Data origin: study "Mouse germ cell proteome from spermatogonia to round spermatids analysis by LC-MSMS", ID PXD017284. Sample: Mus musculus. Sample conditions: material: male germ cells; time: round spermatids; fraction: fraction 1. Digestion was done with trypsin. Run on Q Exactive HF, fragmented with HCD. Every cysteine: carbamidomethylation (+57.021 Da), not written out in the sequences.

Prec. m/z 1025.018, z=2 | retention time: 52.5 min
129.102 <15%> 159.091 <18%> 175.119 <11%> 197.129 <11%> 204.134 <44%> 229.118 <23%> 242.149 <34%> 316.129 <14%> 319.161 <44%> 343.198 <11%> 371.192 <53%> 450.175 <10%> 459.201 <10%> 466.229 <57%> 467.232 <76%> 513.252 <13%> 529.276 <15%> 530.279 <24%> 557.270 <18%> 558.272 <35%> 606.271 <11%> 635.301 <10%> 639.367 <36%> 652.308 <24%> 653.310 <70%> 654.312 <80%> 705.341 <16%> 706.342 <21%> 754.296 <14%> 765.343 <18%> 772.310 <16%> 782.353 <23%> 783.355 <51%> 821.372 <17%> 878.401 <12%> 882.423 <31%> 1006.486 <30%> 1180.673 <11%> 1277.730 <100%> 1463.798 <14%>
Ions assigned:
ion	m/z
y1	175.119
y11++	639.367
b9-H2O	754.296
b9	772.310
y10	1180.673
y11	1277.730
y13	1463.798
Leading candidate: SPTN(deam)GGAGEPPGQLLLQQQR (confidence 0.55)